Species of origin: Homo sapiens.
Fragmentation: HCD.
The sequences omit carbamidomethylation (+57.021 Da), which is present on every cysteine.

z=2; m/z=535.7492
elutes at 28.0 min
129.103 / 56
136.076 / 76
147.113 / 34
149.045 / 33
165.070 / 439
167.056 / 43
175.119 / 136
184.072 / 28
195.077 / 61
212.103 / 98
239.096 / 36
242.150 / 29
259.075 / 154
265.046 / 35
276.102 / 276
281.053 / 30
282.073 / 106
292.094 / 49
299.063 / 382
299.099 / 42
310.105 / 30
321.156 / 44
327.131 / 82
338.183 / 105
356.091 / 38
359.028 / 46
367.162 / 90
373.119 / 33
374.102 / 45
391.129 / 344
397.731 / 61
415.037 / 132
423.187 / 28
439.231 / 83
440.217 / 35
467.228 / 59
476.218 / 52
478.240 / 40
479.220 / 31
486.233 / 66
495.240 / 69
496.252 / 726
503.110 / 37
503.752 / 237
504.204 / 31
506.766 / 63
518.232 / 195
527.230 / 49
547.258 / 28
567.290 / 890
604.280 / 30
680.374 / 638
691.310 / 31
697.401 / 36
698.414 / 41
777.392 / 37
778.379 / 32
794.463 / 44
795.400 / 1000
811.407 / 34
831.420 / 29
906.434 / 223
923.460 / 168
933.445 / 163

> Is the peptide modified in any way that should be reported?
Yes. What should be reported: oxidation on M1.

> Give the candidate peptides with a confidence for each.
- M(ox)QDLAGTYR [0.99]

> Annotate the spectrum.
795.40 = y7; 567.29 = y5; 496.25 = y4; 680.37 = y6; 391.13 = b3; 276.10 = b2; 503.75 = precursor-CH4SO^2; 906.43 = y8-NH3; 923.46 = y8; 259.08 = b2-NH3; 175.12 = y1; 338.18 = y2; 212.10 = b2-CH4SO; 439.23 = y3; 327.13 = b3-CH4SO; 136.08 = imm(Y); 374.10 = b3-NH3; 321.16 = y2-NH3; 478.24 = y4-H2O; 777.39 = y7-H2O; 440.22 = b4-CH4SO; 373.12 = b3-H2O; 778.38 = y7-NH3; 242.15 = LAG internal